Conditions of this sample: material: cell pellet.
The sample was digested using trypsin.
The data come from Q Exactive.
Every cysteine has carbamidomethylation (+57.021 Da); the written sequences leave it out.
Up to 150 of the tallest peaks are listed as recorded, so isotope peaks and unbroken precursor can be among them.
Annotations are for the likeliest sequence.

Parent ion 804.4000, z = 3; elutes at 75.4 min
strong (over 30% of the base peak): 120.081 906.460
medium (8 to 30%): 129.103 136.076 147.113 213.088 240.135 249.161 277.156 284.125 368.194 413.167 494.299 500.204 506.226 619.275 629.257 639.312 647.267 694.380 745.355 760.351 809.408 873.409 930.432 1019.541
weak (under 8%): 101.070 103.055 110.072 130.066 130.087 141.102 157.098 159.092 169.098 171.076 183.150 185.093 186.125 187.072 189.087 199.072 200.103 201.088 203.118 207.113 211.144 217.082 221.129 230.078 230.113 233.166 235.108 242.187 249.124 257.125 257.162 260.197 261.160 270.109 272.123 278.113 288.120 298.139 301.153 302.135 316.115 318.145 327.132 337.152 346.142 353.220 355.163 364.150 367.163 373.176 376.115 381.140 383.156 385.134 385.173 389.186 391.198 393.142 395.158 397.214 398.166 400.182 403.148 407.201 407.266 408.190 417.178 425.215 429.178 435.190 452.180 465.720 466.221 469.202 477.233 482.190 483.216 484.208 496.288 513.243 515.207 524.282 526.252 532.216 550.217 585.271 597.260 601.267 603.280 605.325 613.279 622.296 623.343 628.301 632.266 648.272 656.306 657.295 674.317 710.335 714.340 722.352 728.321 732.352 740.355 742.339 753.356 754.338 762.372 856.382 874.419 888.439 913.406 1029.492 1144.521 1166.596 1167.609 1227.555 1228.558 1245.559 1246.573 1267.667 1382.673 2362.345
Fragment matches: 147.113 is y1 +K, 260.197 is y2 +I, 407.266 is y3 +F, 494.299 is y4 +S, 623.343 is y5 +E, 694.380 is y6 +A, 809.408 is y7 +D, 906.460 is y8 +P, 1019.541 is y9 +L, 1267.667 is y11 +TF, 1382.673 is y12 +D, 277.156 is b2 +LY, 391.198 is b3 +N, 506.226 is b4 +D, 603.280 is b5 +P, 674.317 is b6 +A, 745.355 is b7 +A, 873.409 is b8 +Q, 930.432 is b9 +G, 1029.492 is b10 +V, 1144.521 is b11 +D, 129.103 is y1-H2O, 130.087 is y1-NH3, 242.187 is y2-H2O, 605.325 is y5-H2O, 888.439 is y8-H2O, 585.271 is b5-H2O, 656.306 is b6-H2O, 657.295 is b6-NH3, 728.321 is b7-NH3, 856.382 is b8-NH3, 913.406 is b9-NH3, 1227.555 is b12-H2O, 249.161 is a2, 141.102 is int. PA-CO, 157.098 is int. GV, 169.098 is int. PA, 183.150 is int. LP-CO, 185.093 is int. DP-CO, 187.072 is int. DA, 189.087 is int. DT-CO, 199.072 is int. DT-H2O, 200.103 is int. AQ, 201.088 is int. AE, 207.113 is int. SF-CO, 211.144 is int. LP, 213.088 is int. DP, 217.082 is int. DT, 221.129 is int. TF-CO, 230.078 is int. ND, 233.166 is int. FL-CO, 235.108 is int. SF, 240.135 is int. PAA, 249.124 is int. TF, 257.125 is int. AQG, 261.160 is int. FL, 270.109 is int. AES-H2O, 272.123 is int. GVD, 278.113 is int. YN, 284.125 is int. DPA, 288.120 is int. AES, 316.115 is int. DAE, 327.132 is int. NDP, 346.142 is int. DTF-H2O, 355.163 is int. DPAA, 364.150 is int. DTF, 368.194 is int. PAAQ, 393.142 is int. YND, 398.166 is int. NDPA, 400.182 is int. QGVD, 403.148 is int. DAES, 413.167 is int. PDAE, 425.215 is int. PAAQG, 435.190 is int. AESF, 477.233 is int. DTFL, 500.204 is int. PDAES, 524.282 is int. PAAQGV, 647.267 is int. PDAESF, 101.070 is Q immonium, 120.081 is F immonium, 136.076 is Y immonium, 648.272 is int. PDAESF M+1, 874.419 is b8 M+1, 1228.558 is b12-H2O M+1
Interpretation: LYNDPAAQGVDTFLPDAESFIK
Certainty: 99%
Mods: none; Elemental formula: C110H163N25O36; Calculated monoisotopic mass: 2410.1693 Da; Intensity explained: 81%; Backbone bonds with an ion: 19 of 21; Protein match: NAD nucleotidase (nadN, A0AAE6ISJ6); Precursor neutral mass: 2410.178 Da